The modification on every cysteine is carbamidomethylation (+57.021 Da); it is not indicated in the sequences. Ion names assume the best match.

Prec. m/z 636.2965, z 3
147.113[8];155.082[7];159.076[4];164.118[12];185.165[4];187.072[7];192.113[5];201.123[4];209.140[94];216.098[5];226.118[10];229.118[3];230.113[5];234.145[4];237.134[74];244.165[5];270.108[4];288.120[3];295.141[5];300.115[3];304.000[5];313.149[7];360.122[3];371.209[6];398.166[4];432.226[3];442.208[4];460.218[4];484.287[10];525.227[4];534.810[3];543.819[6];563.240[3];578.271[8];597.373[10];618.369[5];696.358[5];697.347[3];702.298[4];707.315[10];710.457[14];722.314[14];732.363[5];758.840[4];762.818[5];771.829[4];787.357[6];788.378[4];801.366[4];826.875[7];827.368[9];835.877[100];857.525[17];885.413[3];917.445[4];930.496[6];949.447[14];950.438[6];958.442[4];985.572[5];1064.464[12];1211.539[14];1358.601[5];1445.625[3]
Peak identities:
147.11	y1
155.08	PG internal
159.08	AS internal
201.12	DI-CO internal
209.14	a2
216.10	GAS internal
226.12	PGA internal
229.12	DI internal
237.13	b2
313.15	PGAS internal
460.22	PGASF internal
578.27	y4
707.32	y5
758.84	y12(2+)
787.36	y13(2+)
826.88	y14-H2O(2+)
827.37	y14-NH3(2+)
835.88	y14(2+)
885.41	y15(2+)
949.45	y7
958.44	b9
1064.46	y8
1211.54	y9
1358.60	y10
1445.63	y11
Best candidate: HVPGASFFDIEECRDK, near certain
Mods: only the fixed ones
Formula: C83H123N23O27S
Intensity explained: 65%
Protein match: Thiosulfate sulfurtransferase (TST, P00586)

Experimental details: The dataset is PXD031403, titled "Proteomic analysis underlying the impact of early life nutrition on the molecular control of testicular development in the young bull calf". Species sampled: Bos taurus. Sample conditions: material: testes parenchyma. enzyme=trypsin. Spectra were recorded on Q Exactive using HCD fragmentation.